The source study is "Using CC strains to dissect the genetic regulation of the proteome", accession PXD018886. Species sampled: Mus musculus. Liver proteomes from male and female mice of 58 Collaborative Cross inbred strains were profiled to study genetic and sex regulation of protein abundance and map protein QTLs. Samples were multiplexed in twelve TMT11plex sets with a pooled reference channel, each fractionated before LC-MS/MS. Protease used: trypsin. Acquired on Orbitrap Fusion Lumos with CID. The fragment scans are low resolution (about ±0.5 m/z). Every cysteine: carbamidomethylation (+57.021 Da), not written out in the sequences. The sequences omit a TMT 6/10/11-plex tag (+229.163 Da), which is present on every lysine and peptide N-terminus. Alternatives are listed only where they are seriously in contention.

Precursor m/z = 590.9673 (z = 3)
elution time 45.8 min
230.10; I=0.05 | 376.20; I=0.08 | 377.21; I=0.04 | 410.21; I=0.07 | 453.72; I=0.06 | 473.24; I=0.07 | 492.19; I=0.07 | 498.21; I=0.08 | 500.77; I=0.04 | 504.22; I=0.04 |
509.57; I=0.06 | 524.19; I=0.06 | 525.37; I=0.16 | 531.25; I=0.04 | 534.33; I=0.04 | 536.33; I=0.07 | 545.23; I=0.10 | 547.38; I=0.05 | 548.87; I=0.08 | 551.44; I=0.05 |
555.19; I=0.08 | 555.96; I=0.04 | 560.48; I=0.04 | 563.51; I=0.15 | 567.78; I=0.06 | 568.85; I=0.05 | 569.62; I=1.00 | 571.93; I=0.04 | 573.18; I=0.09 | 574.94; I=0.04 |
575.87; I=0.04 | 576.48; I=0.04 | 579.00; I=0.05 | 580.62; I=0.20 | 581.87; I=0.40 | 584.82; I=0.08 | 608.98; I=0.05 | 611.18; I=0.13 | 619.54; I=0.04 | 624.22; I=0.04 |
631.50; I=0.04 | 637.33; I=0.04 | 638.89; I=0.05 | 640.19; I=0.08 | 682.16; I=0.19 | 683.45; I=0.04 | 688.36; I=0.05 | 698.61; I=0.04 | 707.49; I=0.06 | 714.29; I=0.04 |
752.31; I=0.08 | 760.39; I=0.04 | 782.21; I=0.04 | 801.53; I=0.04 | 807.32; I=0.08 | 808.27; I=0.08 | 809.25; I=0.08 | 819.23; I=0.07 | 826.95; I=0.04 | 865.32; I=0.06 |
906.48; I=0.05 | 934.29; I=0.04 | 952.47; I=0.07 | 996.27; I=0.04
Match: M(ox)DFILSHALYCR
Certainty: 99%
Mods: oxidation on M1; Formula: C76[13C]4H124N19[15N]O21S2; Calculated mass: 1769.8796 Da; Share of listed intensity explained: 24%; Bonds covered: 7 of 11; Source protein: UDP-glucose:glycoprotein glucosyltransferase 1 (Uggt1, Q6P5E4); Taxon: Mus musculus; Observed mass: 1769.880 Da; Order taken from the database: M1-D2, F3-I4, Y10-R12
Assignments:
y3: 498.21
y4: 611.18
y5: 682.16
y6: 819.23
y6²⁺: 410.21
y7²⁺: 453.72
b2: 492.19
b4: 752.31
b5: 865.32
b6: 952.47
b7²⁺: 545.23
b8²⁺: 580.62
b9²⁺: 637.33
prec-H2O³⁺: 584.82